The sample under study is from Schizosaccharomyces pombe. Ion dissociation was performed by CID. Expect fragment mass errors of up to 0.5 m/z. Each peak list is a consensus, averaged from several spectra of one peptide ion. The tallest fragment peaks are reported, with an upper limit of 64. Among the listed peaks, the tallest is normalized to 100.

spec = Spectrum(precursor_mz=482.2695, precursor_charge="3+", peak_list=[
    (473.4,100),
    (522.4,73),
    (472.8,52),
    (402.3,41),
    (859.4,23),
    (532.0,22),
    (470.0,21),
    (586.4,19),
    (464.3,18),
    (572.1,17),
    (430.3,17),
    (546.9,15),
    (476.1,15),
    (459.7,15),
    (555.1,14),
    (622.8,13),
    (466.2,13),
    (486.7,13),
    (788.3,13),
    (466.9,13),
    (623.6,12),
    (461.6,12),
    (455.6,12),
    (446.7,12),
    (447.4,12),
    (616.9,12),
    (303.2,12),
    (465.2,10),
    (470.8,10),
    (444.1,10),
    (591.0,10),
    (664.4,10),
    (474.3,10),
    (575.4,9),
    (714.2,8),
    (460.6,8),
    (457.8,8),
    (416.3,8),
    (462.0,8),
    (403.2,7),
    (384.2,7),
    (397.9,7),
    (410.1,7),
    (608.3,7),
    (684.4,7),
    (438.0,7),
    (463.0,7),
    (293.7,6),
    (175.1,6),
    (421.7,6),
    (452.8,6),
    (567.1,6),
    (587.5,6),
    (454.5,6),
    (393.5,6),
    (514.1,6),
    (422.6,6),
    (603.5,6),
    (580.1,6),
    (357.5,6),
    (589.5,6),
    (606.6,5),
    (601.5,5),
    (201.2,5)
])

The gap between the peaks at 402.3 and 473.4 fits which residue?
For a gap of 71.1, the match is alanine (A), with residue mass 71.0.

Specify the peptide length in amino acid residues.
Number of residues: 14.

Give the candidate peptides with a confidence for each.
VLATM(ox)AQGAIAVQR (99%)

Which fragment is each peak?
175.1 y(1) +R, 303.2 y(2) +Q, 402.3 y(3) +V, 473.4 y(4) +A, 586.4 y(5) +I, 616.9 y(12)^2+, 788.3 b(8), 859.4 b(9) +A, 430.3 b(9)^2+, 486.7 b(10)^2+ +I, 522.4 b(11)^2+ +A, 384.2 y(3)-18, 403.2 y(3) isotope, 474.3 y(4) isotope, 587.5 y(5) isotope

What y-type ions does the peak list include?
y1, y2, y3, y4, y5 and y12.

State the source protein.
Uncharacterized protein C14C4.04 (SPAC14C4.04, O13711), residues 170 to 183.

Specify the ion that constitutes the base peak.
Peak at m/z 473.4, assigned y(4): the last 4 residues (AVQR), charge 1+.